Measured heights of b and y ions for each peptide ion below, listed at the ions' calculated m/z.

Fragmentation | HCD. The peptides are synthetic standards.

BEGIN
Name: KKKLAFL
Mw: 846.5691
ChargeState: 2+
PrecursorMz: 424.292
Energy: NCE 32
Product m/z | relative abundance | Annotation
:--- | :--- | :---
132.102 | 1.000 | y1
257.197 | 0.457 | b2
279.170 | 0.883 | y2
358.745 | 0.372 | b6(2+)
498.376 | 0.192 | b4
569.413 | 0.575 | b5
591.386 | 0.521 | y5
716.482 | 0.489 | b6
719.481 | 0.851 | y6
END

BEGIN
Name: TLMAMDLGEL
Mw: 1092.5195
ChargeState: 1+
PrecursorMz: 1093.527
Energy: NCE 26
Product m/z | relative abundance | Annotation
:--- | :--- | :---
215.139 | 0.220 | b2
346.180 | 0.390 | b3
417.217 | 0.690 | b4
548.257 | 0.230 | b5
663.284 | 1.000 | b6
677.317 | 0.270 | y6
748.355 | 0.280 | y7
776.368 | 0.600 | b7
833.390 | 0.470 | b8
879.395 | 0.140 | y8
962.432 | 0.660 | b9
END

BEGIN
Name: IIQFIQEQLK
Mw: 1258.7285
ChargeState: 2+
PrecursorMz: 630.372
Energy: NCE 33
Product m/z | relative abundance | Annotation
:--- | :--- | :---
147.113 | 0.150 | y1
227.175 | 0.490 | b2
260.197 | 0.100 | y2
323.182 | 0.020 | y5(2+)
355.234 | 0.430 | b3
379.724 | 0.070 | y6(2+)
388.255 | 0.150 | y3
453.258 | 0.020 | y7(2+)
502.302 | 0.140 | b4
517.298 | 0.420 | y4
573.830 | 0.020 | y9(2+)
615.386 | 0.020 | b5
645.357 | 0.560 | y5
758.441 | 0.590 | y6
905.509 | 1.000 | y7
1000.546 | 0.020 | b8
1033.568 | 0.760 | y8
1146.652 | 0.080 | y9
END

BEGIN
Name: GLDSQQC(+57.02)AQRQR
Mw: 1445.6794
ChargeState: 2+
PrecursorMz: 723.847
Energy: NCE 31
Product m/z | relative abundance | Annotation
:--- | :--- | :---
171.113 | 0.040 | b2
175.119 | 0.090 | y1
286.140 | 0.040 | b3
303.178 | 0.040 | y2
373.172 | 0.020 | b4
409.706 | 0.010 | y6(2+)
473.735 | 0.010 | y7(2+)
501.230 | 0.010 | b5
572.762 | 0.050 | b10(2+)
581.281 | 1.000 | y9(2+)
629.289 | 0.010 | b6
638.794 | 0.050 | y10(2+)
1144.516 | 0.040 | b10
1272.575 | 0.050 | b11
END

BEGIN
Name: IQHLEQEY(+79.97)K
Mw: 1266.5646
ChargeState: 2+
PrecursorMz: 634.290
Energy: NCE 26
Product m/z | relative abundance | Annotation
:--- | :--- | :---
147.113 | 0.050 | y1
242.150 | 0.240 | b2
379.209 | 0.210 | b3
390.142 | 0.170 | y2
492.293 | 0.090 | b4
513.718 | 1.000 | y7(2+)
519.185 | 0.040 | y3
577.748 | 0.150 | y8(2+)
621.336 | 0.070 | b5
647.244 | 0.050 | y4
749.394 | 0.030 | b6
776.286 | 0.130 | y5
878.437 | 0.100 | b7
889.370 | 0.250 | y6
1026.429 | 0.620 | y7
1121.466 | 0.050 | b8
END

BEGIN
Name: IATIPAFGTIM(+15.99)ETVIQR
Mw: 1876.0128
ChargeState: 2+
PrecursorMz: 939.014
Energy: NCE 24
Product m/z | relative abundance | Annotation
:--- | :--- | :---
175.119 | 0.020 | y1
185.128 | 0.050 | b2
286.176 | 0.340 | b3
303.178 | 0.040 | y2
399.260 | 0.110 | b4
416.262 | 0.050 | y3
515.330 | 0.010 | y4
616.378 | 0.020 | y5
655.842 | 0.030 | y11(2+)
714.419 | 0.010 | b7
739.887 | 1.000 | y13(2+)
745.420 | 0.020 | y6
796.429 | 0.090 | y14(2+)
846.953 | 0.020 | y15(2+)
892.456 | 0.060 | y7
1005.540 | 0.030 | y8
1106.587 | 0.030 | y9
1163.609 | 0.170 | y10
1310.677 | 0.070 | y11
1381.714 | 0.040 | y12
1461.766 | 0.010 | b14
1478.767 | 0.910 | y13
END

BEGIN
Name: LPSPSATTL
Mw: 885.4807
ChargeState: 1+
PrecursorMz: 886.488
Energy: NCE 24
Product m/z | relative abundance | Annotation
:--- | :--- | :---
211.144 | 0.040 | b2
298.176 | 0.030 | b3
395.229 | 0.020 | b4
482.261 | 0.090 | b5
553.298 | 0.310 | b6
589.319 | 1.000 | y6
654.346 | 0.410 | b7
676.351 | 0.270 | y7
755.393 | 0.330 | b8
773.404 | 0.360 | y8
END

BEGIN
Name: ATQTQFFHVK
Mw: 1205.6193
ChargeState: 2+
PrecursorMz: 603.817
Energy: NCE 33
Product m/z | relative abundance | Annotation
:--- | :--- | :---
147.113 | 0.580 | y1
173.092 | 0.270 | b2
246.181 | 0.270 | y2
301.151 | 0.060 | b3
383.240 | 0.470 | y3
402.198 | 0.040 | b4
530.309 | 0.350 | y4
568.298 | 0.100 | y9(2+)
677.377 | 0.460 | y5
805.436 | 0.340 | y6
906.483 | 1.000 | y7
961.453 | 0.060 | b8
1034.542 | 0.250 | y8
END

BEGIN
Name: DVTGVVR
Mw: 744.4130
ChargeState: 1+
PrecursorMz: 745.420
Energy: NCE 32
Product m/z | relative abundance | Annotation
:--- | :--- | :---
175.119 | 0.450 | y1
215.103 | 0.140 | b2
274.187 | 0.060 | y2
373.172 | 0.320 | b4
472.240 | 0.280 | b5
531.325 | 0.100 | y5
630.393 | 1.000 | y6
END

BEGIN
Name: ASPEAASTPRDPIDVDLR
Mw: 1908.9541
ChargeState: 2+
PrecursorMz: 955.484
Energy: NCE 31
Product m/z | relative abundance | Annotation
:--- | :--- | :---
175.119 | 0.090 | y1
288.203 | 1.000 | y2
385.172 | 0.010 | b4
403.230 | 0.010 | y3
456.209 | 0.020 | b5
502.298 | 0.210 | y4
527.246 | 0.020 | b6
598.325 | 0.010 | y10(2+)
763.402 | 0.060 | y14(2+)
827.462 | 0.290 | y7
868.429 | 0.040 | b17(2+)
876.450 | 0.020 | y16(2+)
942.489 | 0.010 | y8
968.480 | 0.020 | b10
1083.506 | 0.230 | b11
1408.670 | 0.120 | b14
1622.766 | 0.170 | b16
END